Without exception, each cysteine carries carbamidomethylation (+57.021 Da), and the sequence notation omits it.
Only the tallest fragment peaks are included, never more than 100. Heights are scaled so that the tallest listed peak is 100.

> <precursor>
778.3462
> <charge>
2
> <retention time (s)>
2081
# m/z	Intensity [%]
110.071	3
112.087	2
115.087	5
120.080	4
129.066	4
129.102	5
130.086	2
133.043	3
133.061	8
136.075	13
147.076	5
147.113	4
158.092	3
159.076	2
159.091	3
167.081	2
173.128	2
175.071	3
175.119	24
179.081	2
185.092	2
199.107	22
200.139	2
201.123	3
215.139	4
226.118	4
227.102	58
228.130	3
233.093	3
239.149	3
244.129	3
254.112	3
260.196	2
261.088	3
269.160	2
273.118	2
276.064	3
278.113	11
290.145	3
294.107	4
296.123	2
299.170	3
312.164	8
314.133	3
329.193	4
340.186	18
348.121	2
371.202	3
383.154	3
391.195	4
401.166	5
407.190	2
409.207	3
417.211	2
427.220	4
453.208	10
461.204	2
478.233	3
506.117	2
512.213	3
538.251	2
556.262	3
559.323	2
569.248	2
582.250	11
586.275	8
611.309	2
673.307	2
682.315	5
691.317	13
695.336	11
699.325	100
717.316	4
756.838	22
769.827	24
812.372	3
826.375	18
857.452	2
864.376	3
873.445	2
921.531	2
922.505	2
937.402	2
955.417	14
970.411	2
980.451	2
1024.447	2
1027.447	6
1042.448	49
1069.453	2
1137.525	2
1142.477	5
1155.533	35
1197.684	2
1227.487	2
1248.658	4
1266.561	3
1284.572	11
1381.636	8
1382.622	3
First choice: SSPELSEMLEYDR
Posterior probability: 0.90
PTMs: none; Precursor error: -6.0 ppm; Bonds covered: 11 of 12; Residues whose order the peaks leave open: none
Marked peaks:
| m/z | ion |
|---|---|
| 112.09 | Imm-R-NH3 |
| 136.08 | Imm-Y |
| 147.08 | a2 |
| 158.09 | y1-NH3 |
| 175.07 | b2 |
| 175.12 | y1 |
| 244.13 | a3 |
| 254.11 | b3-H2O |
| 273.12 | y2-NH3 |
| 290.15 | y2 |
| 296.12 | SPE-H2O internal |
| 314.13 | SPE internal |
| 340.19 | PEL internal |
| 348.12 | SEM internal |
| 383.15 | b4-H2O |
| 401.17 | b4 |
| 427.22 | SPEL internal |
| 453.21 | y3 |
| 461.20 | LSEM internal |
| 556.26 | PELSE internal |
| 582.25 | y4 |
| 682.32 | y11-H2O²⁺ |
| 691.32 | y11²⁺ |
| 695.34 | y5 |
| 826.38 | y6 |
| 937.40 | y7-H2O |
| 955.42 | y7 |
| 1024.45 | y8-H2O |
| 1042.45 | y8 |
| 1137.53 | y9-H2O |
| 1155.53 | y9 |
| 1266.56 | b11 |
| 1284.57 | y10 |
| 1381.64 | y11 |

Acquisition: The biological material was derived from Homo sapiens. Sample conditions: material: urine; clinical group: healthy; extract: protein fraction (ultrafiltration retentate, digested); fraction: fraction 3-5; method: LC-MS/MS, Q Exactive. Fragment ions were generated by HCD.